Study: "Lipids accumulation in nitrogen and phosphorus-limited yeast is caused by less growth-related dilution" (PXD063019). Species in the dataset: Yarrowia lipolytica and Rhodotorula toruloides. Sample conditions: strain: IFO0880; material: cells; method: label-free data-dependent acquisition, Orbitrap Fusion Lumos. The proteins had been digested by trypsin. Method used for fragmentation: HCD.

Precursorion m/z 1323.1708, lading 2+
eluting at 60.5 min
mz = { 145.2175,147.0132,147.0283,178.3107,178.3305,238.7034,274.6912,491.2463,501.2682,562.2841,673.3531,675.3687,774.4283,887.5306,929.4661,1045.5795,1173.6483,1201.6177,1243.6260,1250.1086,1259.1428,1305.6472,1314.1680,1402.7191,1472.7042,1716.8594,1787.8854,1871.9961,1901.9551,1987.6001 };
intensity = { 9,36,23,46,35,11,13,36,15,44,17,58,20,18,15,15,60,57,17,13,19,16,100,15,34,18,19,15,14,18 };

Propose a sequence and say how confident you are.
  KDGTVTAANASNLNDGASALVLASQEK - 99%

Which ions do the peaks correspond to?
491.25,y4
501.27,b5
562.28,y5
673.35,b7
675.37,y6
774.43,y7
887.53,y8
929.47,b10
1045.58,y10
1173.65,y12
1201.62,y25++
1243.63,b13
1250.11,b26++
1259.14,y26++
1314.17,precursor-H2O++
1402.72,y14
1472.70,b15
1716.86,y17
1787.89,y18
1901.96,y19